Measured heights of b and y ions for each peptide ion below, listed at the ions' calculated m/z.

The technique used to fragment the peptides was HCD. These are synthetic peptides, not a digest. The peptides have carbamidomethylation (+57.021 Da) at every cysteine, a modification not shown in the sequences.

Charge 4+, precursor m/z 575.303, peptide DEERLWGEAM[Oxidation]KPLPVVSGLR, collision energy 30
175.119 7 y(1)
216.632 4 y(4)++
245.077 11 b(2)
265.614 1 b(4)++
266.166 5 y(5)++
288.203 3 y(2)
322.156 1 b(5)++
345.224 22 y(3)
364.227 14 y(7)++
374.119 1 b(3)
415.196 4 b(6)++
432.257 100 y(4)
443.706 2 b(7)++
469.295 1 y(9)++
486.894 6 b(12)+++
508.228 4 b(8)++
524.589 2 b(13)+++
530.221 7 b(4)
531.325 82 y(5)
533.343 5 y(10)++
543.746 2 b(9)++
556.940 6 b(14)+++
606.860 2 y(11)++
617.264 1 b(10)++
630.393 14 y(6)
642.365 7 y(17)+++
642.379 7 y(12)++
643.305 16 b(5)
685.379 14 y(18)+++
706.900 3 y(13)++
727.446 17 y(7)
729.838 10 b(12)++
735.411 13 y(14)++
786.380 34 b(13)++
829.384 17 b(6)
834.906 2 b(14)++
884.440 21 b(15)++
886.405 7 b(7)
933.975 1 b(16)++
937.583 14 y(9)
1015.448 10 b(8)
1086.485 3 b(9)
1233.521 5 b(10)
1361.615 1 b(11)

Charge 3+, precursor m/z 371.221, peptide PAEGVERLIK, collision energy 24
147.113 34 y(1)
169.097 15 b(2)
260.197 5 y(2)
355.161 5 b(4)
370.190 18 b(7)++
407.761 18 y(7)++
426.732 34 b(8)++
472.282 43 y(8)++
483.274 7 b(9)++
507.801 100 y(9)++
658.425 8 y(5)
814.515 16 y(7)
852.457 9 b(8)

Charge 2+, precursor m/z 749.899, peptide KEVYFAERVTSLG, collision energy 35
189.123 10 y(2)
258.145 33 b(2)
276.155 3 y(3)
357.213 38 b(3)
377.203 2 y(4)
434.216 3 b(7)++
512.267 10 b(8)++
520.277 15 b(4)
612.325 6 b(10)++
632.373 22 y(6)
655.841 9 b(11)++
667.345 8 b(5)
712.383 7 b(12)++
738.382 5 b(6)
761.415 18 y(7)
832.452 57 y(8)
867.425 4 b(7)
979.521 90 y(9)
1023.526 4 b(8)
1122.594 3 b(9)
1142.584 100 y(10)
1223.642 3 b(10)
1241.652 74 y(11)
1310.674 3 b(11)
1370.695 36 y(12)

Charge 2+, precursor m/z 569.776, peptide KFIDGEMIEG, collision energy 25
205.082 23 y(2)
276.171 1 b(2)
318.166 7 y(3)
345.676 1 b(6)++
389.255 6 b(3)
411.197 5 b(7)++
449.206 3 y(4)
467.739 8 b(8)++
504.282 5 b(4)
532.260 9 b(9)++
561.303 2 b(5)
690.346 20 b(6)
821.386 85 b(7)
934.470 100 b(8)
1063.513 1 b(9)

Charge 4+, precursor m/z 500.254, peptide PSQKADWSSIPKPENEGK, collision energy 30
147.113 19 y(1)
185.092 12 b(2)
204.134 22 y(2)
313.151 6 b(3)
314.158 17 b(6)++
337.161 49 y(6)++
401.209 7 y(7)++
447.220 6 y(4)
449.735 63 y(8)++
494.230 24 b(9)++
496.244 26 y(13)+++
512.283 7 b(5)
549.793 17 y(10)++
576.262 7 y(5)
593.309 30 y(11)++
598.960 8 b(16)+++
599.299 13 b(11)++
605.307 9 y(16)+++
627.310 15 b(6)
634.318 74 y(17)+++
673.315 100 y(6)
686.349 18 y(12)++
779.381 12 y(14)++
843.428 12 y(15)++
898.463 38 y(8)
987.453 11 b(9)
1100.537 7 b(10)

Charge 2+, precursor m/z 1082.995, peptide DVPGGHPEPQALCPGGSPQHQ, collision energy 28
147.076 5 y(1)
284.135 21 y(2)
509.247 16 y(4)
563.257 29 b(6)
789.353 15 b(8)
801.870 6 y(15)++
807.374 28 y(8)
870.400 5 y(16)++
927.421 5 y(18)++
967.405 15 y(9)
975.947 100 y(19)++
1009.961 10 b(20)++
1025.482 19 y(20)++
1358.616 7 b(13)
1376.638 8 y(13)
1602.733 8 y(15)

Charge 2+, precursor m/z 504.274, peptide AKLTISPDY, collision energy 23
182.081 53 y(1)
200.139 16 b(2)
297.108 13 y(2)
313.223 7 b(3)
394.161 77 y(3)
413.737 4 b(8)++
414.271 11 b(4)
481.193 100 y(4)
527.355 62 b(5)
594.277 4 y(5)
614.387 41 b(6)
695.325 4 y(6)
711.440 5 b(7)
808.409 13 y(7)
826.467 75 b(8)
936.504 2 y(8)

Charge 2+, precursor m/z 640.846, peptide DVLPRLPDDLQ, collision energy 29
147.076 79 y(1)
215.103 64 b(2)
260.160 11 y(2)
328.187 13 b(3)
375.187 1 y(3)
477.256 20 y(8)++
511.269 2 b(9)++
533.798 12 y(9)++
567.811 1 b(10)++
581.341 5 b(5)
587.267 11 y(5)
694.425 8 b(6)
700.351 3 y(6)
791.477 1 b(7)
856.452 3 y(7)
906.504 7 b(8)
953.505 100 y(8)
1021.531 48 b(9)
1066.589 13 y(9)
1134.615 47 b(10)

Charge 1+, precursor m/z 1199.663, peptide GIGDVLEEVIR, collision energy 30
171.113 1 b(2)
175.119 34 y(1)
288.203 6 y(2)
343.161 5 b(4)
387.271 17 y(3)
442.230 7 b(5)
516.314 30 y(4)
555.314 4 b(6)
645.357 3 y(5)
684.356 4 b(7)
758.441 4 y(6)
813.399 10 b(8)
857.509 100 y(7)
912.467 9 b(9)
972.536 3 y(8)
1025.551 3 b(10)

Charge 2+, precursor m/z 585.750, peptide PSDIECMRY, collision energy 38
182.081 12 y(1)
185.092 16 b(2)
300.119 44 b(3)
338.182 5 y(2)
413.203 2 b(4)
469.223 6 y(3)
629.253 32 y(4)
758.296 44 y(5)
871.380 60 y(6)
986.407 42 y(7)
1073.439 100 y(8)

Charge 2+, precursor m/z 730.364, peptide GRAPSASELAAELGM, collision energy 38
150.058 35 y(1)
207.080 38 y(2)
214.130 5 b(2)
285.167 6 b(3)
314.164 5 b(7)++
320.164 15 y(3)
378.685 20 b(8)++
435.227 56 b(9)++
469.252 6 b(5)
470.746 45 b(10)++
506.265 14 b(11)++
540.289 11 b(6)
570.786 2 b(12)++
627.321 9 b(7)
627.328 9 b(13)++
756.363 93 b(8)
869.448 39 b(9)
940.485 46 b(10)
1011.522 42 b(11)
1140.564 100 b(12)
1253.648 4 b(13)
1310.670 3 b(14)

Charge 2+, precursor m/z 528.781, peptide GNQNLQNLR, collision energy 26
172.072 19 b(2)
175.119 24 y(1)
288.203 21 y(2)
300.130 13 b(3)
322.198 2 y(5)++
402.246 62 y(3)
414.173 7 b(4)
443.249 22 y(7)++
500.270 8 y(8)++
527.257 12 b(5)
530.305 100 y(4)
643.389 57 y(5)
655.316 2 b(6)
757.432 87 y(6)
769.359 1 b(7)
882.443 1 b(8)
885.490 26 y(7)

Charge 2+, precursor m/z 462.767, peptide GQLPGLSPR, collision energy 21
186.087 49 b(2)
272.172 1 y(2)
299.171 29 b(3)
313.685 27 y(6)++
359.204 3 y(3)
370.227 17 y(7)++
396.224 1 b(4)
453.246 1 b(5)
472.288 1 y(4)
529.309 3 y(5)
566.330 2 b(6)
626.362 100 y(6)
653.362 1 b(7)
739.446 13 y(7)

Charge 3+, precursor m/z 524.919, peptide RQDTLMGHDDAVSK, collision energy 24
147.113 50 y(1)
234.145 44 y(2)
386.185 40 y(7)++
400.194 21 b(3)
404.250 18 y(4)
414.696 56 y(8)++
470.227 45 b(8)++
480.216 46 y(9)++
501.242 59 b(4)
585.254 94 b(10)++
587.282 27 y(11)++
614.326 100 b(5)
620.772 76 b(11)++
634.304 32 y(6)
670.307 61 b(12)++
713.823 63 b(13)++
745.366 17 b(6)
771.363 16 y(7)
802.388 47 b(7)
828.385 70 y(8)
959.425 38 y(9)